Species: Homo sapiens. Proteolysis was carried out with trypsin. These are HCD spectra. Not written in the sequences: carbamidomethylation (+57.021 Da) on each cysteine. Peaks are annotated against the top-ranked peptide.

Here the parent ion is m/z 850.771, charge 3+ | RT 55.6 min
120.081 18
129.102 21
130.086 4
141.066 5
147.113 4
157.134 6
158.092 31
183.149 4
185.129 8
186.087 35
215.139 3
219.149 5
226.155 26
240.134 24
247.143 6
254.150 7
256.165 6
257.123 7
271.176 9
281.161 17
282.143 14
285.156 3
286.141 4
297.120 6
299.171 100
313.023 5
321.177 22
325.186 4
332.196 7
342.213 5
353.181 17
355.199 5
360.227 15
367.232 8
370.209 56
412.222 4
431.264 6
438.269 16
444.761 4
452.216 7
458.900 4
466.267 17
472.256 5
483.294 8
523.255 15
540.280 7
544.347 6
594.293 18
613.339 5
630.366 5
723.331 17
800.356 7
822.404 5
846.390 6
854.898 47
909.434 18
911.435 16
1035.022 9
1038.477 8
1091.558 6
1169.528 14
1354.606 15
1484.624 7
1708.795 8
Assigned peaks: 120.081 [immonium F], 129.102 [y(1)-H2O], 130.086 [y(1)-NH3], 147.113 [y(1)], 157.134 [int. AL-CO], 158.092 [a(2)], 185.129 [int. AL], 186.087 [b(2)], 219.149 [int. FV-CO], 226.155 [int. PK], 247.143 [int. FV], 256.165 [int. ALA], 271.176 [a(3)], 281.161 [b(3)-H2O], 282.143 [b(3)-NH3], 299.171 [b(3)], 321.177 [y(3)], 332.196 [int. ALF], 342.213 [a(4)], 353.181 [b(4)-NH3], 355.199 [int. PKE], 360.227 [int. LFV], 370.209 [b(4)], 412.222 [int. PKEG], 431.264 [int. ALFV], 452.216 [y(4)], 466.267 [b(5)-NH3], 483.294 [b(5)], 523.255 [y(5)], 540.280 [int. PKEGQ], 594.293 [y(6)], 613.339 [b(6)-NH3], 630.366 [b(6)], 723.331 [y(7)], 822.404 [y(8)], 846.390 [y(16)-NH3^2], 854.898 [y(16)^2], 909.434 [y(9)], 911.435 [y(17)^2], 1038.477 [y(10)], 1169.528 [y(11)], 1354.606 [y(13)], 1708.795 [y(16)]
Match: NALALFVLPKEGQMESVEAAMSSK
Confidence: 99%
Modifications: none | Theoretical neutral mass: 2549.2869 Da | Matched intensity: 83% | Bonds covered: 18 of 23 | Taxon: Homo sapiens | Observed mass: 2549.291 Da